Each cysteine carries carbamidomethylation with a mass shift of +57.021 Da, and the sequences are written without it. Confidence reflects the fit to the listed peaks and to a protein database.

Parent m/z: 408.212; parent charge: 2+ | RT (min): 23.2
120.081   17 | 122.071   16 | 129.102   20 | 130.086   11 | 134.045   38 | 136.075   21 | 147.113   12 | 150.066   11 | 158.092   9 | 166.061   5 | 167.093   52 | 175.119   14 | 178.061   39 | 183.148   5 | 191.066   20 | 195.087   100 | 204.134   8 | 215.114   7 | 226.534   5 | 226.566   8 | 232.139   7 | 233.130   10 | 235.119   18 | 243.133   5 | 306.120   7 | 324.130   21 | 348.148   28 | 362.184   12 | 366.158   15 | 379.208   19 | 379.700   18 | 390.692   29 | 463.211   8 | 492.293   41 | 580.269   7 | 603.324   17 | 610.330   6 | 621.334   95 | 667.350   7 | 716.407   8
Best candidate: GHELFGR
Posterior probability: 99%
Modifications: none; Calculated monoisotopic mass: 814.4086 Da; Intensity explained: 56%; Bond coverage: 6 of 6; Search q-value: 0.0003; Source protein: 3-phosphoglycerate dehydrogenase (CBS1_01055, A0ABX5QQ32); Location: 134-140; Species: Fervidobacterium changbaicum; Measured neutral mass: 814.409 Da; Stretches of unproven order: none
Peaks accounted for: imm F 120.081 | y1-NH3 158.092 | a2 167.093 | y1 175.119 | b2 195.087 | y2-NH3 215.114 | y2 232.139 | internal EL 243.133 | b3-H2O 306.120 | b3 324.130 | y3-NH3 362.184 | y3 379.208 | y6^2+ 379.700 | y4 492.293 | y5-H2O 603.324 | y5 621.334

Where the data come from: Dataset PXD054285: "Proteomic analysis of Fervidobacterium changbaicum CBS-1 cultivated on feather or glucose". Source organism: Fervidobacterium changbaicum. Conditions of this sample: strain: CBS-1; genome: CP026721. Peptides were produced with trypsin as the protease. Measured on Orbitrap Exploris 480.